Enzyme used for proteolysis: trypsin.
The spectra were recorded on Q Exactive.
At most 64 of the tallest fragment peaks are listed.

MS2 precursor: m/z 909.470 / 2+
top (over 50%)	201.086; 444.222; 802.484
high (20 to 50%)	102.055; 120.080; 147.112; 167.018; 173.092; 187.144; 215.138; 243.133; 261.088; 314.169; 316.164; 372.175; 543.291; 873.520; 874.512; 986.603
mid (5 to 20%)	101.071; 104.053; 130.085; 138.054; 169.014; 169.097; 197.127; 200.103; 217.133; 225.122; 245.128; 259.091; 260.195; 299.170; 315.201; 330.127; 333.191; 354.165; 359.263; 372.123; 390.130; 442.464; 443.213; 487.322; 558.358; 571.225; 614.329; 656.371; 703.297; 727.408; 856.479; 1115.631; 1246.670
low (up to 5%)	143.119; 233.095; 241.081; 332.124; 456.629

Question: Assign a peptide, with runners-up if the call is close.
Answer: {"AELEEMEIAPFAQVIK": 0.99}

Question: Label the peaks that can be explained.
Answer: 101.071 Imm-Q, 102.055 Imm-E, 104.053 Imm-M, 120.080 Imm-F, 130.085 y1-NH3, 147.112 y1, 169.097 internal AP, 173.092 a2, 200.103 internal AQ, 201.086 b2, 215.138 internal EL-CO, 217.133 internal PF-CO, 225.122 internal EL-H2O, 233.095 internal EM-CO, 241.081 internal EE-H2O, 243.133 internal EL, 245.128 internal PF, 259.091 internal EE, 260.195 y2, 261.088 internal EM, 299.170 internal AQV, 314.169 b3, 316.164 internal APF, 354.165 internal ELE-H2O, 359.263 y3, 372.123 internal EEM-H2O, 372.175 internal ELE, 390.130 internal EEM, 443.213 b4, 444.222 internal PFAQ, 487.322 y4, 543.291 internal PFAQV, 558.358 y5, 656.371 internal PFAQVI, 703.297 b6, 802.484 y7, 856.479 y8-NH3, 873.520 y8, 986.603 y9, 1115.631 y10, 1246.670 y11